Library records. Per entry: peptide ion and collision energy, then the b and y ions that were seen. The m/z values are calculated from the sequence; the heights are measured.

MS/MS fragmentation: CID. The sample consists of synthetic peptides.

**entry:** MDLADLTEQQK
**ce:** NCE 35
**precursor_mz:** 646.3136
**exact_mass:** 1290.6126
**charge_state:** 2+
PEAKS
247.075;185 b2+
275.171;55 y2+
317.164;2 y5++
360.159;349 b3+
373.706;4 y6++
403.230;198 y3+
431.196;184 b4+
431.219;184 y7++
466.738;8 y8++
523.280;173 y9++
532.273;419 y4+
546.223;264 b5+
580.793;30 y10++
633.320;824 y5+
659.307;235 b6+
746.404;445 y6+
760.355;175 b7+
861.431;1000 y7+
889.397;122 b8+
932.468;592 y8+
1017.456;92 b9+
1045.552;248 y9+
1145.514;145 b10+
1160.579;88 y10+

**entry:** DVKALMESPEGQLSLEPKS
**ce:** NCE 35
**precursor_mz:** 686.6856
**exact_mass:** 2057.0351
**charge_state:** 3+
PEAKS
215.103;4 b2+
234.145;15 y2+
264.163;1 b5++
287.166;1 y5++
331.198;291 y3+
343.198;6 b3+
387.224;9 y7++
394.205;5 b7++
414.235;12 b4+
437.721;15 b8++
451.253;3 y8++
460.240;141 y4+
479.764;13 y9++
486.247;4 b9++
527.319;64 b5+
544.285;4 y10++
550.768;14 b10++
573.324;134 y5+
579.279;17 b11++
592.812;298 y11++
636.328;177 y12++
643.308;80 b12++
658.359;125 b6+
660.356;266 y6+
699.850;94 b13++
700.849;34 y13++
743.366;102 b14++
766.369;54 y14++
773.440;84 y7+
787.402;130 b7+
799.908;273 b15++
822.911;9 y15++
858.430;12 y16++
864.430;1000 b16++
874.434;122 b8+
901.499;19 y8+
912.956;41 b17++
922.477;25 y17++
958.520;49 y9+
971.487;6 b9+
972.011;6 y18++
977.004;68 b18++
1087.563;8 y10+
1100.529;20 b10+
1157.551;8 b11+
1184.616;21 y11+
1271.648;7 y12+
1285.609;11 b12+
1398.693;3 b13+
1400.690;1 y13+
1727.852;2 b16+

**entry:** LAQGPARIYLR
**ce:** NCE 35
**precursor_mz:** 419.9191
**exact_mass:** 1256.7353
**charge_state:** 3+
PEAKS
175.119;4 y1+
185.128;90 b2+
226.137;1 y3++
288.203;5 y2+
313.187;31 b3+
347.703;4 b7++
360.729;10 y5++
370.208;11 b4+
396.248;6 y6++
444.774;51 y7++
451.266;10 y3+
467.261;1 b5+
473.285;223 y8++
485.777;4 b9++
537.314;1000 y9++
542.319;32 b10++
564.350;13 y4+
572.833;108 y10++
694.399;1 b7+
791.489;1 y6+
807.484;1 b8+
945.563;1 y8+

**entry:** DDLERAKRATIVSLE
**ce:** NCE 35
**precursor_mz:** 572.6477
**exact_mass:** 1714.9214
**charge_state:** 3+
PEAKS
231.061;13 b2+
261.145;59 y2+
315.148;1 b5++
344.145;6 b3+
348.177;28 y3+
350.667;2 b6++
414.714;4 b7++
447.245;23 y4+
473.188;10 b4+
508.809;90 y9++
528.283;22 b9++
544.327;16 y10++
560.329;55 y5+
622.378;14 y11++
629.289;5 b5+
635.349;90 b11++
661.377;36 y6+
684.883;501 b12++
686.899;14 y12++
700.326;9 b6+
728.399;506 b13++
732.414;4 y7+
743.441;23 y13++
784.941;1000 b14++
800.954;9 y14++
828.421;3 b7+
888.515;1 y8+
984.522;1 b8+
1016.610;1 y9+
1055.559;1 b9+
1087.647;1 y10+

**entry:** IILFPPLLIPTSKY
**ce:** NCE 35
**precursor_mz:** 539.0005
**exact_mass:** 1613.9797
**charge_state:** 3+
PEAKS
182.081;446 y1+
199.108;142 y3++
227.175;246 b2+
298.158;121 y5++
310.176;78 y2+
340.259;214 b3+
354.700;113 y6++
397.208;162 y3+
411.242;169 y7++
487.328;209 b4+
498.256;211 y4+
516.310;1000 y9++
584.381;156 b5+
595.309;62 y5+
638.371;57 y11++
681.433;315 b6+
694.913;438 y12++
717.460;743 b13++
751.455;281 y13++
794.517;110 b7+
821.477;35 y7+
907.602;58 b8+
1020.686;20 b9+
1128.666;5 y10+
1218.786;4 b11+

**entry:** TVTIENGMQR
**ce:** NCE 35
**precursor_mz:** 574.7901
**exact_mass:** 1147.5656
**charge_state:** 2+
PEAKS
175.119;88 y1+
201.123;171 b2+
302.171;105 b3+
303.145;88 y5++
303.178;88 y2+
367.666;10 y6++
415.255;73 b4+
424.208;13 y7++
434.218;43 y3+
474.732;744 y8++
491.239;150 y4+
524.266;18 y9++
544.298;119 b5+
605.282;278 y5+
658.341;65 b6+
715.362;21 b7+
734.325;598 y6+
846.403;22 b8+
847.409;252 y7+
948.457;1000 y8+
974.461;69 b9+

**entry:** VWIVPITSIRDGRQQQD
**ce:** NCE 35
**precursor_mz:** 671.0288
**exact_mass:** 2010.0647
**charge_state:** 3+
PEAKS
262.103;16 y2+
286.155;120 b2+
366.175;6 y6++
390.162;5 y3+
399.239;91 b3+
498.307;59 b4+
501.739;13 y8++
518.221;30 y4+
558.281;110 y9++
583.358;55 b10++
595.360;116 b5+
652.321;448 y11++
708.444;19 b6+
731.343;13 y6+
747.433;31 b13++
757.390;474 y13++
806.924;344 y14++
809.492;24 b7+
811.462;23 b14++
846.370;25 y7+
863.466;1000 y15++
875.492;21 b15++
896.524;13 b8+
939.521;48 b16++
956.505;32 y16++
1002.471;6 y8+
1009.608;7 b9+
1115.555;15 y9+
1337.758;1 b12+

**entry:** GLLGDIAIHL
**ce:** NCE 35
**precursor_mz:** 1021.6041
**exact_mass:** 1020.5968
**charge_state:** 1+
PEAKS
284.197;1 b3+
341.218;2 b4+
382.245;58 y3+
453.282;105 y4+
456.245;46 b5+
566.366;115 y5+
569.329;56 b6+
640.366;354 b7+
681.393;19 y6+
738.414;71 y7+
753.451;295 b8+
851.499;74 y8+
890.509;1000 b9+
964.583;6 y9+

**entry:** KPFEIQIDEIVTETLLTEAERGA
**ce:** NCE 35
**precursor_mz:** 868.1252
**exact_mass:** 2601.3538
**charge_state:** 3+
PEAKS
252.132;3 y5++
303.178;139 y3+
308.179;4 b5++
367.177;38 y7++
372.208;21 b6++
373.223;7 b3+
432.220;224 y4+
480.261;14 y9++
486.263;262 b8++
502.266;49 b4+
503.257;335 y5+
550.785;38 b9++
595.307;50 y11++
607.327;175 b10++
615.350;124 b5+
632.300;377 y6+
656.861;124 b11++
695.365;39 y13++
707.385;359 b12++
733.348;803 y7+
743.409;98 b6+
751.907;335 y14++
771.906;131 b13++
822.430;599 b14++
846.432;511 y8+
856.493;261 b7+
878.972;457 b15++
930.483;39 y17++
935.514;926 b16++
959.516;73 y9+
971.520;82 b8+
986.038;887 b17++
994.513;25 y18++
1050.559;791 b18++
1051.055;791 y19++
1060.563;94 y10+
1086.078;830 b19++
1100.562;80 b9+
1115.576;34 y20++
1150.599;1000 b20++
1189.606;33 y11+
1213.646;58 b10+
1228.650;563 b21++
1237.637;31 y22++
1290.654;34 y12+
1312.715;87 b11+
1389.722;30 y13+
1413.762;33 b12+
1502.806;2 y14+
1542.805;17 b13+
1643.853;5 b14+
1756.937;1 b15+
1870.021;2 b16+

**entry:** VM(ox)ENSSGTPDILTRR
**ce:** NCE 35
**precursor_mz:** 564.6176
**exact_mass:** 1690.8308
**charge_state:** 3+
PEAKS
166.114;47 y2++
175.119;2 y1+
216.638;1 y3++
247.111;48 b2+
273.180;1 y4++
329.722;32 y5++
331.220;2 y2+
376.154;19 b3+
387.235;1 y6++
432.268;1 y3+
435.761;14 y7++
486.285;8 y8++
490.197;12 b4+
514.796;46 y9++
545.352;15 y4+
558.312;76 y10++
577.229;4 b5+
601.828;104 y11++
658.849;194 y12++
664.261;4 b6+
721.282;1 b7+
723.371;1000 y13++
773.463;3 y6+
796.888;125 y14++
822.330;3 b8+
870.516;2 y7+
919.383;1 b9+
971.563;1 y8+
1034.410;4 b10+
1115.617;1 y10+
1147.494;1 b11+
1260.578;1 b12+
1361.625;1 b13+

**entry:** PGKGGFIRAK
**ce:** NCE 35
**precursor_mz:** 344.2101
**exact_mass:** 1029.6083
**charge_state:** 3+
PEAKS
142.092;2 b3++
147.113;28 y1+
155.081;35 b2+
199.113;10 b5++
218.150;17 y2+
244.171;37 y4++
272.648;56 b6++
283.176;40 b3+
317.705;33 y5++
329.190;35 b7++
340.198;3 b4+
346.216;2 y6++
374.727;329 y7++
397.219;13 b5+
407.240;79 b8++
438.774;205 y8++
442.759;139 b9++
467.285;1000 y9++
487.335;160 y4+
544.288;22 b6+
634.404;14 y5+
657.372;4 b7+
691.425;11 y6+
748.446;53 y7+
813.473;1 b8+

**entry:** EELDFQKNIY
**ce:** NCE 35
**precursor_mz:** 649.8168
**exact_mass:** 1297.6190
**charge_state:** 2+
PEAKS
182.081;13 y1+
259.092;60 b2+
295.165;175 y2+
333.184;4 y5++
372.177;46 b3+
406.719;8 y6++
409.208;23 y3+
445.716;32 b7++
464.232;6 y7++
487.203;76 b4+
502.738;487 b8++
537.303;329 y4+
559.280;1000 b9++
585.295;22 y9++
634.272;85 b5+
665.362;126 y5+
762.330;178 b6+
812.430;193 y6+
890.425;139 b7+
927.457;171 y7+
1004.468;470 b8+
1040.541;118 y8+
1117.552;350 b9+
1169.584;1 y9+